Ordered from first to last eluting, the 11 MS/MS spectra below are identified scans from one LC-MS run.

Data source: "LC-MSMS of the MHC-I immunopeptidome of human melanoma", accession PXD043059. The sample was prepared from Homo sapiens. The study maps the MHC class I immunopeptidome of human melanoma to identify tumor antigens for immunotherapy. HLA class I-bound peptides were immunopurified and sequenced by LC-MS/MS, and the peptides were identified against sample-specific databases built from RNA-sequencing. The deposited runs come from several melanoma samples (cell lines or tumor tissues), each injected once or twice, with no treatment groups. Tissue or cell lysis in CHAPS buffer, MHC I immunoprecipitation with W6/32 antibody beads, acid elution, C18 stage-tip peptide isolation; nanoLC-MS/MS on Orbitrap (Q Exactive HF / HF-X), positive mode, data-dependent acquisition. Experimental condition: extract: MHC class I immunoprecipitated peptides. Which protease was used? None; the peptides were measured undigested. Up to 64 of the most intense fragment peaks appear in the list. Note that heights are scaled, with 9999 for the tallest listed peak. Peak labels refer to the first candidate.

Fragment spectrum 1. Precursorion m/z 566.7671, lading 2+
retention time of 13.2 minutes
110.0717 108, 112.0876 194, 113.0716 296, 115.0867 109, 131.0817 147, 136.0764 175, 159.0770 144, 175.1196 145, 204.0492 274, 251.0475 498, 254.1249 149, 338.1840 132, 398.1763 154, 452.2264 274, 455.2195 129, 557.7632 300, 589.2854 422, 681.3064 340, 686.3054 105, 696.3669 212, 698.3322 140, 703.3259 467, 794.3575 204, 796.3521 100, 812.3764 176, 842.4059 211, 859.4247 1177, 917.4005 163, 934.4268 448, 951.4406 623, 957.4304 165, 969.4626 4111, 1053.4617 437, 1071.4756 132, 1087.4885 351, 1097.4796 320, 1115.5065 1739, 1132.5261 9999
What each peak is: 338.1840 y2 | 452.2264 y3 | 589.2854 y4 | 703.3259 y5 | 859.4247 y6 | 159.0770 b2 | 681.3064 b6 | 398.1763 b7^2 | 951.4406 b8 | 686.3054 y5-NH3 | 842.4059 y6-NH3 | 957.4304 y7-NH3 | 934.4268 b8-NH3 | 131.0817 a2 | 557.7632 precursor-H2O^2 | 1132.5261 precursor | 110.0717 imm. H | 112.0876 imm. R-NH3 | 136.0764 imm. Y
Match: GTDRNHNRY - 0.99
Cleavages seen: 7 of 8 | Source protein: Tyrosine-protein kinase BAZ1B (BAZ1B, Q9UIG0) | Species: Homo sapiens

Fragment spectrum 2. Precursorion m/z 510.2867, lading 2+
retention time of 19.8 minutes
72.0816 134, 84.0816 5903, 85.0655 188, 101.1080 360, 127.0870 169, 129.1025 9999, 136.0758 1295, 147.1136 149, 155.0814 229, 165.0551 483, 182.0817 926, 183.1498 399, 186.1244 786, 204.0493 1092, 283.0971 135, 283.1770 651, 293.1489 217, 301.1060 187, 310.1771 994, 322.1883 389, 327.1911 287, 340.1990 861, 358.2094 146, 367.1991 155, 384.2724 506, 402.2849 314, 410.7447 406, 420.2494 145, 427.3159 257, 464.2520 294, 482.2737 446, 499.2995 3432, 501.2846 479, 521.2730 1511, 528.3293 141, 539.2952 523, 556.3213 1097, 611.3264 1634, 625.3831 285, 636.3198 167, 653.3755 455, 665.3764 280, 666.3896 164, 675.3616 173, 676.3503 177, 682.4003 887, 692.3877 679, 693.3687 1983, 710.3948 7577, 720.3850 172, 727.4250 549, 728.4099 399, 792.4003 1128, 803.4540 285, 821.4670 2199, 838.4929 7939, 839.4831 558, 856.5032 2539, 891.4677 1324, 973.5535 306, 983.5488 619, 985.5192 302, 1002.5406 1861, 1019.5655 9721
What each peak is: 182.0817 y1 | 310.1771 y2 | 367.1991 y3 | 464.2520 y4 | 521.2730 y5 | 792.4003 y7 | 891.4677 y8 | 384.2724 b3 | 499.2995 b4 | 556.3213 b5 | 653.3755 b6 | 327.1911 b6^2 | 710.3948 b7 | 838.4929 b8 | 293.1489 y2-NH3 | 482.2737 b4-NH3 | 539.2952 b5-NH3 | 692.3877 b7-H2O | 693.3687 b7-NH3 | 821.4670 b8-NH3 | 410.7447 b8-H2O^2 | 101.1080 a1 | 528.3293 a5 | 625.3831 a6 | 682.4003 a7 | 501.2846 precursor-H2O^2 | 1019.5655 precursor | 127.0870 int GP-CO | 155.0814 int GP | 186.1244 int GK | 283.1770 int PGK | 340.1990 int GPGK | 72.0816 imm. V | 84.0816 imm. K-NH3 | 136.0758 imm. Y
Match: KVRDGPGKY - 0.99
Cleavages seen: 8 of 8 | Source protein: Ubiquitin carboxyl-terminal hydrolase 5 (USP5, P45974) | Species: Homo sapiens

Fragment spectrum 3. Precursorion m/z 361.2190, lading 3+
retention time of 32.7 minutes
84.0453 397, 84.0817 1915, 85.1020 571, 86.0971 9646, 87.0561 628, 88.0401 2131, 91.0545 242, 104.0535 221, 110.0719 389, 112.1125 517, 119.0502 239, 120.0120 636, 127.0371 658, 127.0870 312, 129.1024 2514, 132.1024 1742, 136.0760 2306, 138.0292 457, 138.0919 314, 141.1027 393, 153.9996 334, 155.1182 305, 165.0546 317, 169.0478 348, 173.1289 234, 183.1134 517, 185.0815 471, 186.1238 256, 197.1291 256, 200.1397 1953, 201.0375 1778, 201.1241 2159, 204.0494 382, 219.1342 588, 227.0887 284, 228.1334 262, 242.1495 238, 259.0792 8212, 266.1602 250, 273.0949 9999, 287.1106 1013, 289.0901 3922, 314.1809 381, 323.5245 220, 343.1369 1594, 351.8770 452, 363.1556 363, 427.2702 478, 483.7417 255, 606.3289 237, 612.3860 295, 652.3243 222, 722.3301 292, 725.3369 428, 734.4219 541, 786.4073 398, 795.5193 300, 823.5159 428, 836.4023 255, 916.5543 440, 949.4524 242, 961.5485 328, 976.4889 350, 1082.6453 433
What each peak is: 132.1024 y1 | 219.1342 y2 | 612.3860 y5 | 427.2702 y7^2 | 88.0401 a1 | 201.1241 a2 | 84.0453 imm. Q-NH3 | 84.0817 imm. K-NH3 | 86.0971 imm. L/I | 110.0719 imm. H
Match: DLIQKHKSI - 0.90
Cleavages seen: 4 of 8 | Source protein: Flap endonuclease 1 (FEN1, P39748) | Species: Homo sapiens

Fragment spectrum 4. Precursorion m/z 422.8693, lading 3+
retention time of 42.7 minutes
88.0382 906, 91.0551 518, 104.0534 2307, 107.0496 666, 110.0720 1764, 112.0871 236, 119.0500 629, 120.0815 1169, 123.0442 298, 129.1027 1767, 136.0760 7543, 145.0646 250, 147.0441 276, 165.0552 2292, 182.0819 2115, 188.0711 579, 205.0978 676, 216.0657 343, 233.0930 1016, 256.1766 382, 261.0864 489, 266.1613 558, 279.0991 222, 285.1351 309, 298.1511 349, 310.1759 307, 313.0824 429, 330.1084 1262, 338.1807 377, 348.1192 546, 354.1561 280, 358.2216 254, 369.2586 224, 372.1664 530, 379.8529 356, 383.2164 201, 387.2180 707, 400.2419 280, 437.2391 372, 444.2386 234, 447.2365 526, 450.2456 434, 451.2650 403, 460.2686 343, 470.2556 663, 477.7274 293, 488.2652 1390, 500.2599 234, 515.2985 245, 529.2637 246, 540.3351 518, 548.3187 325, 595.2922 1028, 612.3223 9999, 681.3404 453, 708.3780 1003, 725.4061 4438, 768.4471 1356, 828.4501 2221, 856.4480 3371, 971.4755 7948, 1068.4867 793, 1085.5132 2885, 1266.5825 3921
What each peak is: 182.0819 y1 | 400.2419 b3 | 612.3223 b5 | 725.4061 b6 | 856.4480 b7 | 971.4755 b8 | 1085.5132 b9 | 279.0991 y2-NH3 | 383.2164 b3-NH3 | 595.2922 b5-NH3 | 298.1511 b5-NH3^2 | 708.3780 b6-NH3 | 477.7274 b8-NH3^2 | 1068.4867 b9-NH3 | 828.4501 a7 | 88.0382 imm. D | 104.0534 imm. M | 112.0871 imm. R-NH3 | 136.0760 imm. Y
Match: RSRPDLMDNY - 0.99
Cleavages seen: 6 of 9 | Source protein: Rapamycin-insensitive companion of mTOR (RICTOR, Q6R327) | Species: Homo sapiens

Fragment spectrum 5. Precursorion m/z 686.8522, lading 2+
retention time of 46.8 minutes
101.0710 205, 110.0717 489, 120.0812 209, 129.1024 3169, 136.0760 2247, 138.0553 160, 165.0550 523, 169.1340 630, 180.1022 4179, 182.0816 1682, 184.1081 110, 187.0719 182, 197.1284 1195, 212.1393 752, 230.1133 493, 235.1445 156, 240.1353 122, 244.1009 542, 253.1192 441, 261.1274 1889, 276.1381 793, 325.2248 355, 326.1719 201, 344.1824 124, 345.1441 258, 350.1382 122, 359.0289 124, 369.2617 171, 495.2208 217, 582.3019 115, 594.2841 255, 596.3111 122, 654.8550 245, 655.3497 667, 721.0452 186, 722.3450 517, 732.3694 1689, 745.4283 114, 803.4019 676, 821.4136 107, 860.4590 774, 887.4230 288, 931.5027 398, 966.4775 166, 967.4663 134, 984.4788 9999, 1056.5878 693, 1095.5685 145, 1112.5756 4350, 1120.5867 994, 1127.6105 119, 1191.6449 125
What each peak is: 182.0816 y1 | 253.1192 y2 | 887.4230 y7 | 984.4788 y8 | 1112.5756 y9 | 261.1274 b2 | 1120.5867 b9 | 596.3111 b10^2 | 350.1382 y3-H2O | 966.4775 y8-H2O | 197.1284 b2-CH4SO | 325.2248 b3-CH4SO | 1056.5878 b9-CH4SO | 654.8550 precursor-CH4SO^2 | 187.0719 int DA | 276.1381 int M[Oxidation]K | 732.3694 int PSRLYD | 136.0760 imm. Y
Match: LM[Oxidation]KPSRLYDAY - 0.99
Cleavages seen: 5 of 10 | Source protein: Annexin A5 (ANXA5, P08758) | Species: Homo sapiens

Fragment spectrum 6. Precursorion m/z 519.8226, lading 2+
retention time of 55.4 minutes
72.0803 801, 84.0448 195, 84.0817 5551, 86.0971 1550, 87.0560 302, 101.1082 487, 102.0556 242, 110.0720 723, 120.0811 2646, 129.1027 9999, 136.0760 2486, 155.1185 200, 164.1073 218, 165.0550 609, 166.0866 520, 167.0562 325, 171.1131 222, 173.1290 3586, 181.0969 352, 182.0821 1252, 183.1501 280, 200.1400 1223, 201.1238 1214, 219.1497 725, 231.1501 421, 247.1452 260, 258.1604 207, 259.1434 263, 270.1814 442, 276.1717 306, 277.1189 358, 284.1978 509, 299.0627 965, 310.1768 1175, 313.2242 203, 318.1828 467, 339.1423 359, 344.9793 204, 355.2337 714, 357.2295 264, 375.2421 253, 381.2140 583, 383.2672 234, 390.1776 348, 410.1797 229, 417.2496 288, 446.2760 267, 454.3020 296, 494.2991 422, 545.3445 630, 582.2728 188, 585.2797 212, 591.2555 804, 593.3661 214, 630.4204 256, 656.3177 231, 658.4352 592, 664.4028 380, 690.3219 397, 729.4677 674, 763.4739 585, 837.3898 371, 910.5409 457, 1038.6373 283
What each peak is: 182.0821 y1 | 310.1768 y2 | 381.2140 y3 | 494.2991 y4 | 593.3661 y5 | 664.4028 y6 | 763.4739 y7 | 910.5409 y8 | 276.1717 b2 | 375.2421 b3 | 446.2760 b4 | 545.3445 b5 | 658.4352 b6 | 729.4677 b7 | 258.1604 b2-H2O | 259.1434 b2-NH3 | 357.2295 b3-H2O | 101.1082 a1 | 1038.6373 precursor | 270.1814 int VAV | 284.1978 int AVL | 313.2242 int LAK | 318.1828 int FVA | 355.2337 int AVLA | 383.2672 int VAVL | 417.2496 int FVAV | 72.0803 imm. V | 84.0817 imm. K-NH3 | 86.0971 imm. L/I | 120.0811 imm. F | 136.0760 imm. Y
Match: KFVAVLAKY - 0.99
Cleavages seen: 8 of 8 | Source protein: Sulfhydryl oxidase 1 (QSOX1, O00391) | Species: Homo sapiens

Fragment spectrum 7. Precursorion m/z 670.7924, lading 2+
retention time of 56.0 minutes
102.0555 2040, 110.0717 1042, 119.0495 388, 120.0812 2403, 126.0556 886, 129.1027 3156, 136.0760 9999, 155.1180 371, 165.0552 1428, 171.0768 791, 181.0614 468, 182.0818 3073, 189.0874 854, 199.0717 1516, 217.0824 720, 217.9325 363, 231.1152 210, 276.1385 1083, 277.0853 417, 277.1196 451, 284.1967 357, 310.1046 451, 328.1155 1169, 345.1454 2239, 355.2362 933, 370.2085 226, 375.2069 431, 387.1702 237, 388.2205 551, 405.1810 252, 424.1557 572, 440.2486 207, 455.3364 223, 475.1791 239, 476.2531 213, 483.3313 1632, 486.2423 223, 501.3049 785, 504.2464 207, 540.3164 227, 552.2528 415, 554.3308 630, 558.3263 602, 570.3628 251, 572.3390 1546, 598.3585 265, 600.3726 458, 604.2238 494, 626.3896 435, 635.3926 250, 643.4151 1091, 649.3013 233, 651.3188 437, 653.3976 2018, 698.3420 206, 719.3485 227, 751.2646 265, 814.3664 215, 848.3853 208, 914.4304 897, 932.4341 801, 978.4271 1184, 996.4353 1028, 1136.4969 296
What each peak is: 182.0818 y1 | 345.1454 y2 | 719.3485 y5 | 848.3853 y6 | 217.0824 b2 | 996.4353 b8 | 199.0717 b2-H2O | 328.1155 b3-H2O | 475.1791 b4-H2O | 604.2238 b5-H2O | 751.2646 b6-H2O | 932.4341 b8-CH4SO | 978.4271 b8-H2O | 102.0555 a1 | 189.0874 a2 | 276.1385 int M[Oxidation]K | 277.0853 int EM[Oxidation] | 277.1196 int EF | 375.2069 int M[Oxidation]KV | 387.1702 int EM[Oxidation]K-H2O | 405.1810 int EM[Oxidation]K | 424.1557 int FEM[Oxidation] | 504.2464 int EM[Oxidation]KV | 552.2528 int FEM[Oxidation]K | 120.0812 imm. F | 136.0760 imm. Y
Match: ESEFEM[Oxidation]KVYY - 0.99
Cleavages seen: 5 of 9 | Source protein: UPF0669 protein C6orf120 (C6orf120, Q7Z4R8) | Species: Homo sapiens

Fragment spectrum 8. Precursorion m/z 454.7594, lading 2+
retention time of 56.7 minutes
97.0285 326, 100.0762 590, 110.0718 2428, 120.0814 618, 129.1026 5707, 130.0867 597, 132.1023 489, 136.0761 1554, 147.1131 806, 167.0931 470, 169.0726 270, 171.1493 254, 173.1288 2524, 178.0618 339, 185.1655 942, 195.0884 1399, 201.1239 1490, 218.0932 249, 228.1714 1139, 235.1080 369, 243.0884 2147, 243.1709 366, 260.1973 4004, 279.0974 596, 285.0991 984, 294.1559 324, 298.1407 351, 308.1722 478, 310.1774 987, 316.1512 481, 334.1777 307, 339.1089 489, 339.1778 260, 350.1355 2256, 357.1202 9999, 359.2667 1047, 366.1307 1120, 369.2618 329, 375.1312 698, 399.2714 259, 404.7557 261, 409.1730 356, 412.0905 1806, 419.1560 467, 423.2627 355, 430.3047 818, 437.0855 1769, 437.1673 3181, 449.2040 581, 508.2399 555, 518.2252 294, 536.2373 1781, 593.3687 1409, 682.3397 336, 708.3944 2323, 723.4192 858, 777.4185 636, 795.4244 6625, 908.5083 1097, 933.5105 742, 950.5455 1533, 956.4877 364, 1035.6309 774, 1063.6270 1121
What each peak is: 132.1023 y1 | 260.1973 y2 | 359.2667 y3 | 430.3047 y4 | 593.3687 y5 | 708.3944 y6 | 795.4244 y7 | 201.1239 b2 | 316.1512 b3 | 777.4185 b7 | 243.1709 y2-NH3 | 298.1407 b3-H2O | 173.1288 a2 | 908.5083 precursor | 334.1777 int YAV | 350.1355 int DYA | 366.1307 int SDY | 437.1673 int SDYA | 449.2040 int DYAV | 136.0761 imm. Y
Match: ISDYAVKI - 0.99
Cleavages seen: 7 of 7 | Source protein: Protein arginine N-methyltransferase 1 (PRMT1, Q99873) | Species: Homo sapiens

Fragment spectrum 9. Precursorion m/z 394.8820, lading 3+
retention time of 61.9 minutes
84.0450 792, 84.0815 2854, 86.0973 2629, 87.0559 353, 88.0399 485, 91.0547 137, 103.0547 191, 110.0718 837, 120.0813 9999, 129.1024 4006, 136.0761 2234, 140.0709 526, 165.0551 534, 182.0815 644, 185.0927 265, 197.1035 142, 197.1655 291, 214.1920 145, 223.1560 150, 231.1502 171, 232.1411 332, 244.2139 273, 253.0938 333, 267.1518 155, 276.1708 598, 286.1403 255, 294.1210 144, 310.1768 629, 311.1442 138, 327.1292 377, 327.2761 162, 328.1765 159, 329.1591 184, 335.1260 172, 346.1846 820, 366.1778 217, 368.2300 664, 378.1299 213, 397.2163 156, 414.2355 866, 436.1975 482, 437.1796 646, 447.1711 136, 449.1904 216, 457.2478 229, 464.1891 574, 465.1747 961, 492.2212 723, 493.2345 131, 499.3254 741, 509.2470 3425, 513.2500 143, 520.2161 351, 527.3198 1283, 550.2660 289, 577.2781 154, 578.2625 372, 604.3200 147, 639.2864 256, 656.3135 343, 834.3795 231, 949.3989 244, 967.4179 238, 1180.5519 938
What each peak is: 182.0815 y1 | 509.2470 y4 | 656.3135 y5 | 414.2355 b4 | 527.3198 b5 | 492.2212 y4-NH3 | 639.2864 y5-NH3 | 214.1920 a2 | 499.3254 a5 | 286.1403 int IGD | 84.0815 imm. K-NH3 | 86.0973 imm. L/I | 87.0559 imm. N | 88.0399 imm. D | 120.0813 imm. F | 136.0761 imm. Y
Match: KIGDLFNGRY - 0.90
Cleavages seen: 4 of 9

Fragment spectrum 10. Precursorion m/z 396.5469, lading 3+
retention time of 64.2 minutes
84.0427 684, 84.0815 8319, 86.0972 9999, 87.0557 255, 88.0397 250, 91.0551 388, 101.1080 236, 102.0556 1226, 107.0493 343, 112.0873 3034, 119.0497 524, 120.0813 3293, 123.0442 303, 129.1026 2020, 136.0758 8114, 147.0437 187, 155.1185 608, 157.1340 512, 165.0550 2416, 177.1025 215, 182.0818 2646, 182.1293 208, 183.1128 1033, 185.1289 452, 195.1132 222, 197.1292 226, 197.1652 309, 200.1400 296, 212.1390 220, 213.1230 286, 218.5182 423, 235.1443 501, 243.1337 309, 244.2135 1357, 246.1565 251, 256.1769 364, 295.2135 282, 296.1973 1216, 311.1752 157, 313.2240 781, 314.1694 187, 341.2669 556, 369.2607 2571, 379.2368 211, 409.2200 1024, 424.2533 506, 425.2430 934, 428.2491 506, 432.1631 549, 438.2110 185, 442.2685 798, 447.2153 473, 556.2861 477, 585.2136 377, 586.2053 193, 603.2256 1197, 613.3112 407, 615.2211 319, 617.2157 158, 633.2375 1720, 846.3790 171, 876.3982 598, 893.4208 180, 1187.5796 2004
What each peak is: 182.0818 y1 | 409.2200 y3 | 556.2861 y4 | 613.3112 y5 | 438.2110 y7^2 | 313.2240 b3 | 428.2491 b4 | 295.2135 b3-H2O | 296.1973 b3-NH3 | 101.1080 a1 | 157.1340 int IA-CO | 185.1289 int IA | 84.0815 imm. K-NH3 | 86.0972 imm. L/I | 88.0397 imm. D | 112.0873 imm. R-NH3 | 120.0813 imm. F | 136.0758 imm. Y
Match: KIADFGFARY - 0.90 or KAIDFGFARY - 0.10
These differ by one swap of neighbours.
Cleavages seen: 6 of 9

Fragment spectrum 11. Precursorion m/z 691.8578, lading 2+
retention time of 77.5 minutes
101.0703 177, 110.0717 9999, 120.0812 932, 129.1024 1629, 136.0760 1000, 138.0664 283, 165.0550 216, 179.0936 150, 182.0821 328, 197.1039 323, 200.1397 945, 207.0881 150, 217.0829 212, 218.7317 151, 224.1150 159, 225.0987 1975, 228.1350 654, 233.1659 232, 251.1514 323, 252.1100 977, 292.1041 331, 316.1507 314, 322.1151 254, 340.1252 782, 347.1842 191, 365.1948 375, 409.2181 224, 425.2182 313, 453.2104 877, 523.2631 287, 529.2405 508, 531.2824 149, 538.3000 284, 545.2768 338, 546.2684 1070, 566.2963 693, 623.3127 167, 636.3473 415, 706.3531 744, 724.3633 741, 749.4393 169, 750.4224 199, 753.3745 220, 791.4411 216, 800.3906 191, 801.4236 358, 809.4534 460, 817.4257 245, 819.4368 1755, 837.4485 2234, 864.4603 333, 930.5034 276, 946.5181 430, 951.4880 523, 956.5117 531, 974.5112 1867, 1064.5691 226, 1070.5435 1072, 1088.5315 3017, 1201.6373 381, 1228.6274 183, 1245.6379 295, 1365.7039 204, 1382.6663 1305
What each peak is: 182.0821 y1 | 546.2684 y4 | 817.4257 y7 | 409.2181 y7^2 | 930.5034 y8 | 1245.6379 y11 | 225.0987 b2 | 340.1252 b3 | 453.2104 b4 | 566.2963 b5 | 623.3127 b6 | 724.3633 b7 | 837.4485 b8 | 974.5112 b9 | 1088.5315 b10 | 1201.6373 b11 | 529.2405 y4-NH3 | 800.3906 y7-NH3 | 1228.6274 y11-NH3 | 207.0881 b2-H2O | 322.1151 b3-H2O | 706.3531 b7-H2O | 819.4368 b8-H2O | 956.5117 b9-H2O | 1070.5435 b10-H2O | 197.1039 a2 | 425.2182 a4 | 538.3000 a5 | 809.4534 a8 | 946.5181 a9 | 200.1397 int NL-CO | 224.1150 int HN-CO | 228.1350 int NL | 251.1514 int LH | 252.1100 int HN | 316.1507 int SDL | 365.1948 int LHN | 110.0717 imm. H | 136.0760 imm. Y
Match: HSDLLGTLHNLY - 0.99
Cleavages seen: 11 of 11 | Source protein: Protein virilizer homolog (VIRMA, Q69YN4) | Species: Homo sapiens